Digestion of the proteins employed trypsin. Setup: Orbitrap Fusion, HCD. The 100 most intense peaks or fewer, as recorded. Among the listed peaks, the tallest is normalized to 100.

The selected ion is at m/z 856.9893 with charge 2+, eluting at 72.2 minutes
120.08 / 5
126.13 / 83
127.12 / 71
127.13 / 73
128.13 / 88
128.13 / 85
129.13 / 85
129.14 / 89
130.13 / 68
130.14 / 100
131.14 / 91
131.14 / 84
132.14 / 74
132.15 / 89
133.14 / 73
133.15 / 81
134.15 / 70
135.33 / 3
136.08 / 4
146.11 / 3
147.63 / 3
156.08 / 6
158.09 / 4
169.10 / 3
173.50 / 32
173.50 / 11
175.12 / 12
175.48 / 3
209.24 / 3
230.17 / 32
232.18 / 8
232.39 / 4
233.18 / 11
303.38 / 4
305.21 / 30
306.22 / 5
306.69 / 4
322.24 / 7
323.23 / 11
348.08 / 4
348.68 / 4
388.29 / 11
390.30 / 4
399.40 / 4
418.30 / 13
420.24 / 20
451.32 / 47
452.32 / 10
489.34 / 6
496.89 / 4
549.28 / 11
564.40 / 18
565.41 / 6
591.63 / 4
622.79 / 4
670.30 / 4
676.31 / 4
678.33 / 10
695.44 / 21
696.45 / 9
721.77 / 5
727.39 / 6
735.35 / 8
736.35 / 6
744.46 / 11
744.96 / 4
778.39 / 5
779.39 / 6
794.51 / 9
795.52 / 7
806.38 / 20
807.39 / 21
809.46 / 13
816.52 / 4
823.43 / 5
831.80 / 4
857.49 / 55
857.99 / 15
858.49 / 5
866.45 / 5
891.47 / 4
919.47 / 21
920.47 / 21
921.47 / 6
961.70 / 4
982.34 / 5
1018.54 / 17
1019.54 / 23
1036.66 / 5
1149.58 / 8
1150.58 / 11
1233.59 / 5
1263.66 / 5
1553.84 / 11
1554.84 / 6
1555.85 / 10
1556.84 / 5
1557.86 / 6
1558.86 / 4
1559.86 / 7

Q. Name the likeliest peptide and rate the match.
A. {"(tmtpro)-DEEGAIVMLK(tmtpro)": 0.99}

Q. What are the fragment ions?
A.
reporter	126.13
reporter	127.12
reporter	127.13
reporter	128.13
reporter	128.13
reporter	129.13
reporter	129.14
reporter	130.13
reporter	130.14
reporter	131.14
reporter	131.14
reporter	132.14
reporter	132.15
reporter	133.14
reporter	133.15
reporter	134.15
cleaved tag	305.21
cleaved tag M+1	306.22
b1	420.24
y1	451.32
y1 M+1	452.32
b2	549.28
y2	564.40
y2 M+1	565.41
b3	678.33
y3	695.44
y3 M+1	696.45
b4	735.35
b4 M+1	736.35
a5	778.39
y4	794.51
y4 M+1	795.52
b5	806.38
b5 M+1	807.39
a6	891.47
b6	919.47
b6 M+1	920.47
b6 M+2	921.47
b7	1018.54
b8	1149.58
b8 M+1	1150.58

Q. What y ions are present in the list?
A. y1, y2, y3 and y4.

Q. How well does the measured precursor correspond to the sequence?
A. With a calculated m/z of 856.9911, the error comes to -2.0 ppm.